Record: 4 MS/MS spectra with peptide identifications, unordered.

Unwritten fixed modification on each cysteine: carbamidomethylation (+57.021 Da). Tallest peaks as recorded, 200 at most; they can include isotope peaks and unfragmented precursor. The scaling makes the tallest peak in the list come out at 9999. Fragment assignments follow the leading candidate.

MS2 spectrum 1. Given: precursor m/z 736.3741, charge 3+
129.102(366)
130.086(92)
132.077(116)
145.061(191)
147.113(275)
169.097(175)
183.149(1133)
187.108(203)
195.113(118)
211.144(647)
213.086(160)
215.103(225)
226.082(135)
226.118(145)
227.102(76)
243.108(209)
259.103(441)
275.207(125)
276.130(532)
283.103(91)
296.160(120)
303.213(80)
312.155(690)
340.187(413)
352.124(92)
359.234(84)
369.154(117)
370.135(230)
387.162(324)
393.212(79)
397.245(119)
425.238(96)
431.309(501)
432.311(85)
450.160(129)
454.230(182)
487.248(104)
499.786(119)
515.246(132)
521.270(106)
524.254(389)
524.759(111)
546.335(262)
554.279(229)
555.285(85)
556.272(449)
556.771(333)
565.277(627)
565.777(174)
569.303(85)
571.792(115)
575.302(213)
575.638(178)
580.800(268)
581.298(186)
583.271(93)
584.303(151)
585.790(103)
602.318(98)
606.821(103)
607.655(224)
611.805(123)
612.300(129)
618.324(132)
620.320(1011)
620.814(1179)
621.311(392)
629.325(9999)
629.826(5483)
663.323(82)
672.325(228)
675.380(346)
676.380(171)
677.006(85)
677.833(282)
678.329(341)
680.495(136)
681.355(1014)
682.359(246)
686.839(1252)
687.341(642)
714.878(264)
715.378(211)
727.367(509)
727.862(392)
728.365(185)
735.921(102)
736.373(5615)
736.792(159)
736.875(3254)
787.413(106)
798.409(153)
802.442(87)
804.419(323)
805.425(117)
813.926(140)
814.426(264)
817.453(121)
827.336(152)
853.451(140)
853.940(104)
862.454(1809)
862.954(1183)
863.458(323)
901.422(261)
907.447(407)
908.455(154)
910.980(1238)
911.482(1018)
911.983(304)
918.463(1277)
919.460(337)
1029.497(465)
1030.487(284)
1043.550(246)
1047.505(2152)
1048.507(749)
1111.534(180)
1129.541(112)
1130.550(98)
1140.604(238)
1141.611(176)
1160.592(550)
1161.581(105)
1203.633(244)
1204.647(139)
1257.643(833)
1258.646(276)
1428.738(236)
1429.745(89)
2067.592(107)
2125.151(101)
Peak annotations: 129.10 (y(1)-H2O); 130.09 (y(1)-NH3); 145.06 (b(2)); 147.11 (y(1)); 259.10 (b(3)); 369.15 (b(4)-H2O); 370.14 (b(4)-NH3); 387.16 (b(4)); 454.23 (y(8)++); 487.25 (y(4)); 584.30 (y(5)); 602.32 (y(11)++); 681.36 (y(6)); 682.36 (y(6) 13C); 714.88 (y(13)++); 715.38 (y(13)++ 13C); 736.37 (precursor+++); 813.93 (y(15)++); 814.43 (y(15)++ 13C); 853.45 (y(16)-H2O++); 853.94 (y(16)-NH3++); 862.45 (y(16)++); 862.95 (y(16)++ 13C); 863.46 (y(16)++ 13C2); 907.45 (y(8)); 908.46 (y(8) 13C); 910.98 (y(17)++); 911.48 (y(17)++ 13C); 911.98 (y(17)++ 13C2); 1203.63 (y(11)); 1428.74 (y(13)); 1429.75 (y(13) 13C)
Putative peptide: SGNQPPPTPQPAKPEPPPQDK 99%
Chemical formula: C97H151N27O32
Mass error: -0.6 ppm
Intensity explained: 27%
Bonds covered: 12 of 20

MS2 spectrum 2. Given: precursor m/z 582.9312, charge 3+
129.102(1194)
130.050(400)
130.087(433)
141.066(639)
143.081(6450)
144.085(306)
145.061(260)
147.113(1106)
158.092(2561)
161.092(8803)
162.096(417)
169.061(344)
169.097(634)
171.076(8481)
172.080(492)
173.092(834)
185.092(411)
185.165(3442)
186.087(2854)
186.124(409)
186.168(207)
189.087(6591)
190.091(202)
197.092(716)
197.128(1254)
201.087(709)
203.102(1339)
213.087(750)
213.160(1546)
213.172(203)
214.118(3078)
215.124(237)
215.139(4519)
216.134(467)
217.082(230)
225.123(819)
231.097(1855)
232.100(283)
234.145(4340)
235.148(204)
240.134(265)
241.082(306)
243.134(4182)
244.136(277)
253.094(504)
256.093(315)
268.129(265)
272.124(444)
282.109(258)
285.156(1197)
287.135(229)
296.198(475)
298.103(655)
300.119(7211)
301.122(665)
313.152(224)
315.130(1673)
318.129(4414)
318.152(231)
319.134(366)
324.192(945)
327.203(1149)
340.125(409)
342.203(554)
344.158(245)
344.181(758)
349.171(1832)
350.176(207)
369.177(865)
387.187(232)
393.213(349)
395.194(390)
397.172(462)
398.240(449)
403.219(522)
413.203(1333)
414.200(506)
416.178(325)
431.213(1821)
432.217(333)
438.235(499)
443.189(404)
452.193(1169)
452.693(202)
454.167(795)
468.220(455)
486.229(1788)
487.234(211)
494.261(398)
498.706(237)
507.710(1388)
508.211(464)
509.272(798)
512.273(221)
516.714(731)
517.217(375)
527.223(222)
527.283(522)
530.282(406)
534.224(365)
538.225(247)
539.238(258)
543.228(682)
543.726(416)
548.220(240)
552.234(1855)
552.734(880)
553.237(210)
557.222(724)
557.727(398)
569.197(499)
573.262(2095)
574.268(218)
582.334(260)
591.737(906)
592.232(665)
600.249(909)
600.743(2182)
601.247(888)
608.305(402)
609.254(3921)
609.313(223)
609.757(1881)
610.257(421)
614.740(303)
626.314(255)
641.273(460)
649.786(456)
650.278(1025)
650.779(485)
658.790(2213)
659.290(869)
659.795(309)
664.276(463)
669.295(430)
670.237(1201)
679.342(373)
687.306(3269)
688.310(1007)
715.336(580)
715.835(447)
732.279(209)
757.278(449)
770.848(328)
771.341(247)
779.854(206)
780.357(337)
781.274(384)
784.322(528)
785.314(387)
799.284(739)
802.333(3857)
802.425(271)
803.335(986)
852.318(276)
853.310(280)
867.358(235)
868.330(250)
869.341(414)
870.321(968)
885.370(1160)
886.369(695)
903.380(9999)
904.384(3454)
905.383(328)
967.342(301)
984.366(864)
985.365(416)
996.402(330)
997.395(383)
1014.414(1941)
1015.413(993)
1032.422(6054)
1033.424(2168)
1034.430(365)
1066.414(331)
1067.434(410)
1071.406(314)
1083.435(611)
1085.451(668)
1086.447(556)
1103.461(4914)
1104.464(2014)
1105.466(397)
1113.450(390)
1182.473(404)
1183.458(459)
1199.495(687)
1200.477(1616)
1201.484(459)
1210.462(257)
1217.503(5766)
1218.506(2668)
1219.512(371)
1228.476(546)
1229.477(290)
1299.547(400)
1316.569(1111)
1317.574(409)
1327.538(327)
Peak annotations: 129.10 (y(1)-H2O); 130.09 (y(1)-NH3); 147.11 (y(1)); 158.09 (internal NA-CO); 161.09 (a(2)); 162.10 (a(2) 13C); 171.08 (b(2)-H2O); 172.08 (b(2)-H2O 13C); 173.09 (internal AE-CO); 185.17 (internal LV-CO); 186.09 (internal NA); 186.12 (internal VN-CO); 186.17 (internal LV-CO 13C); 189.09 (b(2)); 190.09 (b(2) 13C); 201.09 (internal AE); 203.10 (internal TE-CO); 213.09 (internal TE-H2O); 213.16 (internal LV); 214.12 (internal VN); 215.12 (internal VN 13C); 215.14 (internal EL-CO); 216.13 (y(2)-H2O); 217.08 (internal TD); 225.12 (internal EL-H2O); 231.10 (internal TE); 232.10 (internal TE 13C); 234.15 (y(2)); 235.15 (y(2) 13C); 243.13 (internal EL); 244.14 (internal EL 13C); 253.09 (internal HD); 285.16 (internal VNA); 287.14 (y(5)++); 300.12 (b(3)-H2O); 301.12 (b(3)-H2O 13C); 315.13 (internal NAE); 318.13 (b(3)); 319.13 (b(3) 13C); 324.19 (internal ELV-H2O); 327.20 (internal LVN); 340.13 (internal SHD); 342.20 (internal ELV); 344.16 (y(6)++); 344.18 (internal TEL); 349.17 (y(3)); 350.18 (y(3) 13C); 398.24 (internal LVNA); 403.22 (a(4)); 413.20 (b(4)-H2O); 414.20 (internal VNAE); 416.18 (internal NAET); 431.21 (b(4)); 432.22 (b(4) 13C); 443.19 (y(8)-H2O++); 452.19 (y(8)++); 452.69 (y(8)++ 13C); 454.17 (internal DNSH); 468.22 (y(4)-H2O); 486.23 (y(4)); 487.23 (y(4) 13C); 507.71 (y(9)-H2O++); 508.21 (y(9)-H2O++ 13C); 512.27 (b(5)-H2O); 516.71 (y(9)++); 517.22 (y(9)++ 13C); 530.28 (b(5)); 543.23 (y(10)-H2O++); 543.73 (y(10)-H2O++ 13C); 552.23 (y(10)++); 552.73 (y(10)++ 13C); 553.24 (y(10)++ 13C2); 573.26 (y(5)); 574.27 (y(5) 13C); 600.25 (y(11)-H2O++); 600.74 (y(11)-NH3++); 601.25 (y(11)-NH3++ 13C); 609.25 (y(11)++); 609.76 (y(11)++ 13C); 610.26 (y(11)++ 13C2); 626.31 (b(6)-H2O); 649.79 (y(12)-H2O++); 650.28 (y(12)-NH3++); 650.78 (y(12)-NH3++ 13C); 658.79 (y(12)++); 659.29 (y(12)++ 13C); 659.80 (y(12)++ 13C2); 669.30 (y(6)-H2O); 687.31 (y(6)); 688.31 (y(6) 13C); 715.34 (y(13)++); 715.84 (y(13)++ 13C); 770.85 (y(14)-H2O++); 779.85 (y(14)++); 780.36 (y(14)++ 13C); 784.32 (y(7)-H2O); 802.33 (y(7)); 803.34 (y(7) 13C); 885.37 (y(8)-H2O); 886.37 (y(8)-H2O 13C); 903.38 (y(8)); 904.38 (y(8) 13C); 905.38 (y(8) 13C2); 1014.41 (y(9)-H2O); 1015.41 (y(9)-H2O 13C); 1032.42 (y(9)); 1033.42 (y(9) 13C); 1034.43 (y(9) 13C2); 1085.45 (y(10)-H2O); 1086.45 (y(10)-H2O 13C); 1103.46 (y(10)); 1104.46 (y(10) 13C); 1105.47 (y(10) 13C2); 1199.50 (y(11)-H2O); 1200.48 (y(11)-NH3); 1201.48 (y(11)-NH3 13C); 1217.50 (y(11)); 1218.51 (y(11) 13C); 1219.51 (y(11) 13C2); 1299.55 (y(12)-NH3); 1316.57 (y(12)); 1317.57 (y(12) 13C)
Putative peptide: STELVNAETDNSHDSK 99%
Chemical formula: C69H111N21O32
Mass error: +0.8 ppm
Intensity explained: 82%
Bonds covered: 14 of 15

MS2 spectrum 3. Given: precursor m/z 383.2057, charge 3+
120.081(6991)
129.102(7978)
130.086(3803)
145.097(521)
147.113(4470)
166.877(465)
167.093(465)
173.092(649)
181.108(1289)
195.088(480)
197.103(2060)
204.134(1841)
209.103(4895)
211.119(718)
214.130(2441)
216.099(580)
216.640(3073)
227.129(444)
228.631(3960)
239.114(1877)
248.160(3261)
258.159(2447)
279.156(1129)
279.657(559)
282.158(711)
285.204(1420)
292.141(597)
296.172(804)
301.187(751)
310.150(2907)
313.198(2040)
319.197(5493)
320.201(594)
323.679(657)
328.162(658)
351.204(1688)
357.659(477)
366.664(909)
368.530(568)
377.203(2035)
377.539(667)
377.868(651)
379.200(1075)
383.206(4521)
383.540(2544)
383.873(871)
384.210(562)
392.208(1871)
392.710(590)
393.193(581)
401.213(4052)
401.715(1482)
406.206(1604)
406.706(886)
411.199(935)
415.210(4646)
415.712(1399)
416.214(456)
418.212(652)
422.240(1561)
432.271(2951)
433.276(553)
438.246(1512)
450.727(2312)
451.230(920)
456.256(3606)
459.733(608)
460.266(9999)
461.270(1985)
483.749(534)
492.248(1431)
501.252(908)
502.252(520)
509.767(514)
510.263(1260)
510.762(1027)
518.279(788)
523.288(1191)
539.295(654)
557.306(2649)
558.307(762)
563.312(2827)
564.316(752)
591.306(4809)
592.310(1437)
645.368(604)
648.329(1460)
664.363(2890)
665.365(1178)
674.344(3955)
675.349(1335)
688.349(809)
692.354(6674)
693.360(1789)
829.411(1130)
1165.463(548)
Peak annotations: 120.08 (Imm-F); 129.10 (y(1)-H2O); 130.09 (y(1)-NH3); 145.10 (internal AT-CO); 147.11 (y(1)); 173.09 (internal AT); 181.11 (internal HA-CO); 197.10 (b(2)-NH3); 209.10 (internal HA); 211.12 (internal TH-CO); 214.13 (b(2)); 228.63 (y(4)++); 239.11 (internal TH); 248.16 (y(2)); 279.16 (y(5)++); 279.66 (y(5)++ 13C); 285.20 (a(3)); 292.14 (internal THA-H2O); 296.17 (b(3)-NH3); 301.19 (y(3)-H2O); 310.15 (internal THA); 313.20 (b(3)); 319.20 (y(3)); 320.20 (y(3) 13C); 377.20 (precursor-H2O+++); 377.54 (precursor-H2O+++ 13C); 383.21 (precursor+++); 383.54 (precursor+++ 13C); 383.87 (precursor+++ 13C2); 384.21 (precursor+++ 13C3); 406.21 (b(7)-H2O++); 406.71 (b(7)-H2O++ 13C); 411.20 (internal THAT); 415.21 (b(7)++); 415.71 (b(7)++ 13C); 416.21 (b(7)++ 13C2); 418.21 (y(7)++); 432.27 (a(4)); 433.28 (a(4) 13C); 438.25 (y(4)-H2O); 450.73 (b(8)++); 451.23 (b(8)++ 13C); 456.26 (y(4)); 460.27 (b(4)); 461.27 (b(4) 13C); 492.25 (b(9)-H2O++); 501.25 (b(9)++); 539.30 (y(5)-H2O); 557.31 (y(5)); 558.31 (y(5) 13C); 563.31 (a(5)); 564.32 (a(5) 13C); 591.31 (b(5)); 592.31 (b(5) 13C); 664.36 (a(6)); 665.37 (a(6) 13C); 674.34 (b(6)-H2O); 675.35 (b(6)-H2O 13C); 688.35 (y(6)); 692.35 (b(6)); 693.36 (b(6) 13C); 829.41 (b(7))
Putative peptide: GRVFMTHATK 99%
Chemical formula: C50H82N16O13S
Mass error: -1.3 ppm
Intensity explained: 80%
Bonds covered: 8 of 9

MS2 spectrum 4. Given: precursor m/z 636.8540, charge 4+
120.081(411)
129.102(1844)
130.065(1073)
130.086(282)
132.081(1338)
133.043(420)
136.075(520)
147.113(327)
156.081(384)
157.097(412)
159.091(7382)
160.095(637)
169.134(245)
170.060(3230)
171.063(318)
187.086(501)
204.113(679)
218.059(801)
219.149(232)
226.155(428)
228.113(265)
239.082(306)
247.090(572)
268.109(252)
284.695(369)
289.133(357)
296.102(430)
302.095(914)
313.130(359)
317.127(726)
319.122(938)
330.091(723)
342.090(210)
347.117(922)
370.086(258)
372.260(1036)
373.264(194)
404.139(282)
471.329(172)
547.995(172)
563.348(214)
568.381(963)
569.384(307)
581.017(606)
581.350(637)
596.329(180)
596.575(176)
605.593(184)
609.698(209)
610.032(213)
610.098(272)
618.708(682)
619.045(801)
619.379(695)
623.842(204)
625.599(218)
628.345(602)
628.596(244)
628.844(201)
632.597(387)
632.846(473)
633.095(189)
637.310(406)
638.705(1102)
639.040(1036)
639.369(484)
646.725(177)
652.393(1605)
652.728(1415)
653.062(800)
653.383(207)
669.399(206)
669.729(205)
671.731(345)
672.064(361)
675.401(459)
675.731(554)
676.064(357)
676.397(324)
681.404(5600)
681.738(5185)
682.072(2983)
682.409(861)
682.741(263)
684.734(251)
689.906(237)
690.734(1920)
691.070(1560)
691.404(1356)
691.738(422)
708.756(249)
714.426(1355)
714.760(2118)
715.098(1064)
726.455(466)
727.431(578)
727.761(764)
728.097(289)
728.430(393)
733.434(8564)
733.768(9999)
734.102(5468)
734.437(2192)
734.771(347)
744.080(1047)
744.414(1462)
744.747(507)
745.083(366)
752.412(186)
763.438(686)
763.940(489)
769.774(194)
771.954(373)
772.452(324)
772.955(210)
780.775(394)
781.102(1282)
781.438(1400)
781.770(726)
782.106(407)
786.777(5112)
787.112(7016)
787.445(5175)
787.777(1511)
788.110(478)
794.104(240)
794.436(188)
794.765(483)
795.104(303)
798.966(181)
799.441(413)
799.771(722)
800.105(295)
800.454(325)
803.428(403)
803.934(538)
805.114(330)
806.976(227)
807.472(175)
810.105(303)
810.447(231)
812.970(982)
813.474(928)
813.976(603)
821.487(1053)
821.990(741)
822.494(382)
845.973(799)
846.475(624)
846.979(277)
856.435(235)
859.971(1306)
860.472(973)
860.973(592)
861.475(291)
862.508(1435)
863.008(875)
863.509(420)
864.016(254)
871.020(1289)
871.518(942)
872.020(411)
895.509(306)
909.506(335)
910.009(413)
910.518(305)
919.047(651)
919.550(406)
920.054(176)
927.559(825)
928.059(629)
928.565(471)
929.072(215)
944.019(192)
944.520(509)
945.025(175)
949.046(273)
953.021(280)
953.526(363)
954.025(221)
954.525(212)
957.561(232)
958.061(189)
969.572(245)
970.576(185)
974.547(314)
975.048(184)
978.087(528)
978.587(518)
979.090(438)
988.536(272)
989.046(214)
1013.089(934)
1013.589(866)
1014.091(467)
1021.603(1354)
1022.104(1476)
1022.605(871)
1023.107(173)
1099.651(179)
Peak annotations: 120.08 (Imm-F); 129.10 (y(1)-H2O); 130.09 (y(1)-NH3); 133.04 (Imm-C(cam)); 147.11 (y(1)); 157.10 (internal GV); 159.09 (Imm-W); 160.10 (Imm-W 13C); 218.06 (internal CG); 317.13 (internal CGV); 319.12 (a(2)); 347.12 (b(2)); 404.14 (b(3)); 548.00 (y(14)+++); 563.35 (y(10)++); 581.02 (y(15)+++); 581.35 (y(15)+++ 13C); 618.71 (y(16)+++); 619.05 (y(16)+++ 13C); 619.38 (y(16)+++ 13C2); 632.60 (precursor-NH3++++); 632.85 (precursor-NH3++++ 13C); 633.10 (precursor-NH3++++ 13C2); 652.39 (y(17)+++); 652.73 (y(17)+++ 13C); 653.06 (y(17)+++ 13C2); 681.40 (y(18)+++); 681.74 (y(18)+++ 13C); 682.07 (y(18)+++ 13C2); 682.41 (y(18)+++ 13C3); 689.91 (y(12)-NH3++); 714.43 (y(19)+++); 714.76 (y(19)+++ 13C); 715.10 (y(19)+++ 13C2); 733.43 (y(20)+++); 733.77 (y(20)+++ 13C); 734.10 (y(20)+++ 13C2); 734.44 (y(20)+++ 13C3); 763.44 (y(13)-NH3++); 763.94 (y(13)-NH3++ 13C); 771.95 (y(13)++); 772.45 (y(13)++ 13C); 772.96 (y(13)++ 13C2); 786.78 (y(21)+++); 787.11 (y(21)+++ 13C); 787.45 (y(21)+++ 13C2); 787.78 (y(21)+++ 13C3); 812.97 (y(14)-NH3++); 813.47 (y(14)-NH3++ 13C); 813.98 (y(14)-NH3++ 13C2); 821.49 (y(14)++); 821.99 (y(14)++ 13C); 822.49 (y(14)++ 13C2); 862.51 (y(15)-NH3++); 863.01 (y(15)-NH3++ 13C); 863.51 (y(15)-NH3++ 13C2); 864.02 (y(15)-NH3++ 13C3); 871.02 (y(15)++); 871.52 (y(15)++ 13C); 872.02 (y(15)++ 13C2); 919.05 (y(16)-NH3++); 919.55 (y(16)-NH3++ 13C); 920.05 (y(16)-NH3++ 13C2); 927.56 (y(16)++); 928.06 (y(16)++ 13C); 928.57 (y(16)++ 13C2); 929.07 (y(16)++ 13C3); 969.57 (y(17)-NH3++); 978.09 (y(17)++); 978.59 (y(17)++ 13C); 979.09 (y(17)++ 13C2); 1013.09 (y(18)-NH3++); 1013.59 (y(18)-NH3++ 13C); 1014.09 (y(18)-NH3++ 13C2); 1021.60 (y(18)++); 1022.10 (y(18)++ 13C); 1022.61 (y(18)++ 13C2); 1023.11 (y(18)++ 13C3); 1099.65 (y(20)++)
Putative peptide: WCGVSTLVVFNRPANARRLSLK 99%
Chemical formula: C113H186N36O29S
Mass error: -1.5 ppm
Intensity explained: 66%
Bonds covered: 11 of 21

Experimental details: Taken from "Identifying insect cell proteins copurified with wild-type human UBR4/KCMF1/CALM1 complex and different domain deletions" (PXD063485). The sample under study is from Trichoplusia ni. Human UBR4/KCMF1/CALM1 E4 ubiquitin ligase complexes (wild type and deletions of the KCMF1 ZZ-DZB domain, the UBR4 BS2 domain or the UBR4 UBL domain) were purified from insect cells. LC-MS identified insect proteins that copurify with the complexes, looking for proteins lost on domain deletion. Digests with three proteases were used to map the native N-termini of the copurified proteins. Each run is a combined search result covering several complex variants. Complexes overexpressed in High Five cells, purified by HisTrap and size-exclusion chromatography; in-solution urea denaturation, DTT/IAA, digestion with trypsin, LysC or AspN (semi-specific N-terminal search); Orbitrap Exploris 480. Conditions of this sample: strain: High Five cells; material: purified recombinant human UBR4/KCMF1/CALM1 complex with copurified insect proteins; extract: HisTrap affinity and size-exclusion purification. The sample was digested using trypsin. Data were collected with HCD fragmentation on Orbitrap Exploris 480.